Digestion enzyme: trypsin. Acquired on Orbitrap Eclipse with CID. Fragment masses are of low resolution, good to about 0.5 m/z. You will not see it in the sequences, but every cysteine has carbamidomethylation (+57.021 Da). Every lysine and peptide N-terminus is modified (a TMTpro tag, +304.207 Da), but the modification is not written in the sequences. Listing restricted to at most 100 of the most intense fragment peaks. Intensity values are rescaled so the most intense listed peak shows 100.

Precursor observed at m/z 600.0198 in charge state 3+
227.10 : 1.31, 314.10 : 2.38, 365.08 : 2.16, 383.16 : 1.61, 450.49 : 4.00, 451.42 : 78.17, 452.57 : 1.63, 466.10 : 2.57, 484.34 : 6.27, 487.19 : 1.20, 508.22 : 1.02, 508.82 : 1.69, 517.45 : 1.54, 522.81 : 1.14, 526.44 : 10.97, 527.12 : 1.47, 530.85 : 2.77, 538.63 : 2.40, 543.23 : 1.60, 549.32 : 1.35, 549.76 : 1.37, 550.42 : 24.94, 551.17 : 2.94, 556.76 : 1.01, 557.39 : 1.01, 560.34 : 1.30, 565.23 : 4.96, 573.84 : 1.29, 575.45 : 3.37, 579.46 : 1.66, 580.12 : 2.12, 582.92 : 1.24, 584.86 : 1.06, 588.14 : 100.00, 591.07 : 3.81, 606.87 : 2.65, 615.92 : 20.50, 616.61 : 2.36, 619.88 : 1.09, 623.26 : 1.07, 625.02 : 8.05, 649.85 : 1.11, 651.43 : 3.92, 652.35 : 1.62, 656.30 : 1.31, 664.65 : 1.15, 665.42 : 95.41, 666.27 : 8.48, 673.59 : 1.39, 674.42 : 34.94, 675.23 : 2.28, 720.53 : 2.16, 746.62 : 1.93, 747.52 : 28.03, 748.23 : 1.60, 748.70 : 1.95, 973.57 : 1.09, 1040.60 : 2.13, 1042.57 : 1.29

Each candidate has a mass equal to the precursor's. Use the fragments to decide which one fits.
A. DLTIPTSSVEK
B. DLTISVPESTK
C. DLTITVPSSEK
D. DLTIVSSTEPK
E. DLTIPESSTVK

E, which is DLTIPESSTVK. Totals of matched b and y ions: 5 for A, 4 for B, 5 for C, 4 for D and 7 for E.

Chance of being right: 99%
Peak assignments: {"451.42": "y1", "452.57": "y1 isotope", "526.44": "y7²⁺", "530.85": "b7²⁺", "550.42": "y2", "615.92": "b9-H2O²⁺", "625.02": "b9²⁺", "651.43": "y3", "652.35": "y3 isotope", "665.42": "b10-H2O²⁺", "674.42": "b10²⁺", "720.53": "y4-H2O", "747.52": "b4"}